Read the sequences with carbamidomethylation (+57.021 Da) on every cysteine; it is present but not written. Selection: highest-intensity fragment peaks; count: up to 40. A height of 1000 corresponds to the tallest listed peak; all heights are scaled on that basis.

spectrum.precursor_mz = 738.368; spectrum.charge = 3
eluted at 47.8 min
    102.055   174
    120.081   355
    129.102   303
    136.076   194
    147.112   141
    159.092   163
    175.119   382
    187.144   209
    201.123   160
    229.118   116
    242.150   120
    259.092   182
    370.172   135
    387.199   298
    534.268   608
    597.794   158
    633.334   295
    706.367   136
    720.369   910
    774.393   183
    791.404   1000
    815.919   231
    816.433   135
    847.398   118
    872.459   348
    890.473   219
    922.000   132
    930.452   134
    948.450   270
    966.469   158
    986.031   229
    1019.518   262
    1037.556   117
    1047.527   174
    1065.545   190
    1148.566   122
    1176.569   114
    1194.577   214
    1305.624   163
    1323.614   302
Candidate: EPVRYFSSVEEVASVFPDR
Reliability: confident, 99%
Mods: none; Matched intensity: 78%; Cleavages seen: 10 of 18; Observed mass: 2212.082 Da
Ion assignments: y_7 (791.40) | y_6 (720.37) | y_4 (534.27) | y_1 (175.12) | F immonium (120.08) | y_8-H2O (872.46) | b_11 (1323.61) | y_3 (387.20) | y_5 (633.33) | b_8-H2O (948.45) | y_9 (1019.52) | y_8 (890.47) | b_10 (1194.58) | Y immonium (136.08) | b_9 (1065.55) | b_6-H2O (774.39) | int(EE) (259.09) | a_1 (102.06) | b_9-H2O (1047.53) | b_11-H2O (1305.62) | int(VE-CO) (201.12) | b_10^2 (597.79) | b_8 (966.47) | y_3-NH3 (370.17) | y_10 (1148.57) | int(VE) (229.12) | b_10-H2O (1176.57)

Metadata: Sample conditions: run type: standard. Fragmentation used: HCD. Source: synthetic peptides.